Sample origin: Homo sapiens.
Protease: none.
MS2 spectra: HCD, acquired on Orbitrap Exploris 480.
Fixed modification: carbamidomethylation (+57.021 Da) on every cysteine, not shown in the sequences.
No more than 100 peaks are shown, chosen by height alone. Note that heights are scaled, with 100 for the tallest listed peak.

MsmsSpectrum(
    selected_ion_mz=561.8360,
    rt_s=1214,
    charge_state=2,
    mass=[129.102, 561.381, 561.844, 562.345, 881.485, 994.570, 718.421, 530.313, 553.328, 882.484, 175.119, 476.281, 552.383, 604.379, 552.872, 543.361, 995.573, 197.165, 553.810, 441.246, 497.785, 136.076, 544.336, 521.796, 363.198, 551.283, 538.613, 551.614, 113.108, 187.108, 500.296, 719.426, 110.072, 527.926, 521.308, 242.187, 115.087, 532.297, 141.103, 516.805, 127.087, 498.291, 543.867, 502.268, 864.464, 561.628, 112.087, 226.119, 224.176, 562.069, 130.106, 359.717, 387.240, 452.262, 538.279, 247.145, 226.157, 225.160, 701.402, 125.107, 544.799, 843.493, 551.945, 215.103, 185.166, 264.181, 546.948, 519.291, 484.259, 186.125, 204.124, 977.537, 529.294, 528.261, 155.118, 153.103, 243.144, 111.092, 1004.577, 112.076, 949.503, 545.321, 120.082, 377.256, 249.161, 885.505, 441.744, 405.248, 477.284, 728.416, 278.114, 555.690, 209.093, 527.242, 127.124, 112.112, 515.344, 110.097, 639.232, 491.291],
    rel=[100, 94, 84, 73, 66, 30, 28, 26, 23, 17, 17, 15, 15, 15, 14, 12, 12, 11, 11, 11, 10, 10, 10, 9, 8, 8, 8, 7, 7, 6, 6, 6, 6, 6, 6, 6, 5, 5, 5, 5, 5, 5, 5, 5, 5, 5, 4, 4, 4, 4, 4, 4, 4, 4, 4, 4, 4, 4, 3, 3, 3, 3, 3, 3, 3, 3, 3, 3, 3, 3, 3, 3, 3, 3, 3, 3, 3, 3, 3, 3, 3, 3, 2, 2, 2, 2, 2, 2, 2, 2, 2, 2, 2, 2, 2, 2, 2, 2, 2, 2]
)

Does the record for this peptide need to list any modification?
Nope.

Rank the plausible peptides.
KLYNKITSR
Assignment confidence: 0.99
Also possible: n/a

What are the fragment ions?
* 112.09 = imm(R-NH3)
* 136.08 = imm(Y)
* 175.12 = y(1)
* 224.18 = b(2)-H2O
* 225.16 = b(2)-NH3
* 242.19 = b(2)
* 243.14 = int NK
* 278.11 = int YN
* 359.72 = y(6)++
* 363.20 = y(3)
* 377.26 = a(3)
* 387.24 = b(3)-H2O
* 405.25 = b(3)
* 441.25 = y(7)++
* 441.74 = y(7)++ M+1
* 476.28 = y(4)
* 477.28 = y(4) M+1
* 497.79 = y(8)++
* 498.29 = y(8)++ M+1
* 502.27 = b(4)-NH3
* 519.29 = b(4)
* 553.33 = parent-NH3++
* 604.38 = y(5)
* 718.42 = y(6)
* 719.43 = y(6) M+1
* 864.46 = y(7)-NH3
* 881.49 = y(7)
* 882.48 = y(7) M+1
* 977.54 = y(8)-NH3
* 994.57 = y(8)
* 995.57 = y(8) M+1